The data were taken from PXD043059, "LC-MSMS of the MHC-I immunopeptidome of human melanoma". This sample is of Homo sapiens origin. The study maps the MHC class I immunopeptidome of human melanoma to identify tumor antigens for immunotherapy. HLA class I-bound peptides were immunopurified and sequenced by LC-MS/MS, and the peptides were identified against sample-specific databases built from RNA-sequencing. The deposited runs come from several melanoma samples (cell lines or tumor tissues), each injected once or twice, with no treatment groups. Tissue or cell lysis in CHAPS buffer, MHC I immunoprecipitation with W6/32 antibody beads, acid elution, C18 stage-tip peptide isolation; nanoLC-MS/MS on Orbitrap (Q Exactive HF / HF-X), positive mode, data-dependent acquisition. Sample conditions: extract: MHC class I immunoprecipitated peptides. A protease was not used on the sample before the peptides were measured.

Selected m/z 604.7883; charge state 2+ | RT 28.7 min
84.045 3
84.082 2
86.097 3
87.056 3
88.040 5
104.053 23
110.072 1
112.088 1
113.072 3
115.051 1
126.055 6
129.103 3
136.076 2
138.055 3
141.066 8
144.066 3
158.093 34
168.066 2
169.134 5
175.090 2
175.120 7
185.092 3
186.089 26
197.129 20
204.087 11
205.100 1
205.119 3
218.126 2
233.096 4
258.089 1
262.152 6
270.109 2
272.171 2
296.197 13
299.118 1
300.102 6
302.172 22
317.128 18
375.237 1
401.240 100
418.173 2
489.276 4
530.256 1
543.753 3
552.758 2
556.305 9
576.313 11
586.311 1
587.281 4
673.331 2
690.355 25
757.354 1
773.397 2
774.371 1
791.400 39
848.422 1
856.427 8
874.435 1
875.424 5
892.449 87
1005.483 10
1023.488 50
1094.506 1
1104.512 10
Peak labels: 175.120: y1 | 262.152: y2 | 375.237: y3 | 489.276: y4 | 576.313: y5 | 690.355: y6 | 791.400: y7 | 892.449: y8 | 1023.488: y9 | 186.089: b2 | 317.128: b3 | 418.173: b4 | 673.331: y6-NH3 | 773.397: y7-H2O | 774.371: y7-NH3 | 874.435: y8-H2O | 875.424: y8-NH3 | 1005.483: y9-H2O | 299.118: b3-H2O | 300.102: b3-NH3 | 87.056: a1 | 158.093: a2 | 205.100: internal-MT-CO | 233.096: internal-MT | 86.097: L/I immonium | 104.053: M immonium | 112.088: R-NH3 immonium
Plausible peptides:
1. NAMTTNSNISR (0.99)
Modifications: none | Monoisotopic mass: 1207.5615 Da | Precursor error: +0.4 ppm | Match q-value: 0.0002 | Protein: Kelch domain-containing protein 3 (KLHDC3, Q9BQ90) | Protein positions: 365-375